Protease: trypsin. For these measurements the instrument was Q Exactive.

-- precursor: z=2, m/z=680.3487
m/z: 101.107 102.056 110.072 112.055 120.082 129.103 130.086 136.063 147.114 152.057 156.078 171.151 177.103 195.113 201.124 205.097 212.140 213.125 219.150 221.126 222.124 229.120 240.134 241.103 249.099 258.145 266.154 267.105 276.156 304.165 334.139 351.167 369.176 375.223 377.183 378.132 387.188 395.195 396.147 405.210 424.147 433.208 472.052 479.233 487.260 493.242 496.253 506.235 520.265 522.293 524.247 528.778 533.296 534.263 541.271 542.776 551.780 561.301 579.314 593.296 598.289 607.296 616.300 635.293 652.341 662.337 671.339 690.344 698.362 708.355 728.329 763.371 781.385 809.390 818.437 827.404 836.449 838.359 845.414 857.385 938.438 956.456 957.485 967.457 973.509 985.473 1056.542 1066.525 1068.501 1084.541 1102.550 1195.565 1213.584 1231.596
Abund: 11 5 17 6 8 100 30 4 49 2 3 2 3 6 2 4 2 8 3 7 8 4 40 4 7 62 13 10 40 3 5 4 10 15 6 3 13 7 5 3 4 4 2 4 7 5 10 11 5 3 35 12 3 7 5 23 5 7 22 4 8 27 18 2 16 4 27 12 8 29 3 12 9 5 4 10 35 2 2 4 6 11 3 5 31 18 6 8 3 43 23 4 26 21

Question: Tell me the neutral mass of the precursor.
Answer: In daltons, 1358.683, from (m/z − 1.00728) × 2.

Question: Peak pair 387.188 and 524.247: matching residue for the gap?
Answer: The gap is 137.059, which matches histidine (H), residue mass 137.059.

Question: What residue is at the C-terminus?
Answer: K (lysine).

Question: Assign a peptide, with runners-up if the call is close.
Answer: KEEHKEGFVEK (99%)

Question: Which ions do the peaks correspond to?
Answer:
* 129.103 = y1-H2O
* 258.145 = b2
* 147.114 = y1
* 1084.541 = b9
* 240.134 = b2-H2O
* 276.156 = y2
* 524.247 = b4
* 836.449 = y7
* 973.509 = y8
* 130.086 = y1-NH3
* 708.355 = y6
* 671.339 = precursor-H2O++
* 607.296 = b10++
* 1213.584 = b10
* 1102.550 = y9
* 542.776 = b9++
* 579.314 = y5
* 1231.596 = y10
* 985.473 = b8
* 616.300 = y10++
* 110.072 = imm H
* 652.341 = b5
* 375.223 = y3
* 387.188 = b3
* 690.344 = y6-H2O
* 763.371 = b6-H2O
* 506.235 = b4-H2O
* 101.107 = a1
* 369.176 = b3-H2O
* 496.253 = a4
* 781.385 = b6
* 1066.525 = b9-H2O
* 120.082 = imm F
* 598.289 = b10-H2O++
* 561.301 = y5-H2O
* 534.263 = b9-NH3++
* 487.260 = y8++
* 1056.542 = a9
* 967.457 = b8-H2O
* 551.780 = y9++
* 334.139 = EGF internal
* 102.056 = imm E
* 493.242 = b8++
* 1195.565 = b10-H2O
* 205.097 = GF internal
* 818.437 = y7-H2O
* 229.120 = VE internal
* 433.208 = EGFV internal
* 522.293 = y4
* 304.165 = GFV internal
* 177.103 = GF-CO internal
* 957.485 = a8
* 201.124 = VE-CO internal

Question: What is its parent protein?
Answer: Dehydrin 13 (KY290_025564, A0ABQ7UTX8), residues 35 to 45.

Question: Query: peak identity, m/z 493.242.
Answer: m/z 493.242 is b8++: the first 8 residues (KEEHKEGF), charge 2+.

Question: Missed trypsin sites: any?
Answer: Yes; the enzyme missed 2, after K1 and K5.

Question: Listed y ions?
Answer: y1, y2, y3, y4, y5, y6, y7, y8, y9 and y10.